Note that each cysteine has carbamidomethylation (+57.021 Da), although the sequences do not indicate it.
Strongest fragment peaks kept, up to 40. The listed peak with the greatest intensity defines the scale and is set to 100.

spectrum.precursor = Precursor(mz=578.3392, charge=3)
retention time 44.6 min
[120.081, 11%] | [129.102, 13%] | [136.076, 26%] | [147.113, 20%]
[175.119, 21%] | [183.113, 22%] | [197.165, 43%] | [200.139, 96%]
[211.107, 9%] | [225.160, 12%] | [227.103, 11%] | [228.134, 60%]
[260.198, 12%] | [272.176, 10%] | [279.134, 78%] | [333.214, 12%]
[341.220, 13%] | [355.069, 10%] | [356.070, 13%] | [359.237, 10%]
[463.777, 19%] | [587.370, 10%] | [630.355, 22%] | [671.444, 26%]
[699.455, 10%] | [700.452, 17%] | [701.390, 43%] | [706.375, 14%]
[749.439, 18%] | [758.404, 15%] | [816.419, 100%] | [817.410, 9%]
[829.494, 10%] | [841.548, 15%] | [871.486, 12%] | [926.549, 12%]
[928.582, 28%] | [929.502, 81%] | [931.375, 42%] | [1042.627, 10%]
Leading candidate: KQITASELLTSSIITK (probable)
Elemental formula: C76H137N19O26
Error: -1.4 ppm
Intensity explained: 10%
Cleavages seen: 4 of 15
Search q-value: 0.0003
Organism: Bos taurus
Observed mass: 1731.996 Da
Stretches of unproven order: K1-E7, T10-T15
Interpreted peaks:
[120.081, 11%] = b(2)-H2O²⁺ | [129.102, 13%] = y(1)-H2O | [136.076, 26%] = ? | [147.113, 20%] = y(1)
[175.119, 21%] = ? | [183.113, 22%] = ? | [197.165, 43%] = ? | [200.139, 96%] = ?
[211.107, 9%] = ? | [225.160, 12%] = ? | [227.103, 11%] = ? | [228.134, 60%] = ?
[260.198, 12%] = ? | [272.176, 10%] = y(5)-H2O²⁺ | [279.134, 78%] = ? | [333.214, 12%] = ?
[341.220, 13%] = ? | [355.069, 10%] = ? | [356.070, 13%] = ? | [359.237, 10%] = ?
[463.777, 19%] = ? | [587.370, 10%] = ? | [630.355, 22%] = ? | [671.444, 26%] = ?
[699.455, 10%] = ? | [700.452, 17%] = ? | [701.390, 43%] = ? | [706.375, 14%] = ?
[749.439, 18%] = y(7) | [758.404, 15%] = b(7) | [816.419, 100%] = ? | [817.410, 9%] = ?
[829.494, 10%] = ? | [841.548, 15%] = ? | [871.486, 12%] = b(8) | [926.549, 12%] = ?
[928.582, 28%] = ? | [929.502, 81%] = ? | [931.375, 42%] = ? | [1042.627, 10%] = ?
Further peaks fit a co-eluting peptide: LNSGLGQLILK [z=2] - 228.13 -> b(2), 260.20 -> y(2), 671.44 -> y(6), 841.55 -> y(8), 928.58 -> y(9), 1042.63 -> y(10)

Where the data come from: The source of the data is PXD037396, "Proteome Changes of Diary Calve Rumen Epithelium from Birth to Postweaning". Species of origin: Bos taurus. Recorded for this sample: strain: Holstein; material: rumen epithelium. The sample was digested using trypsin. Peptides were fragmented with HCD and the spectra were recorded on Q Exactive HF.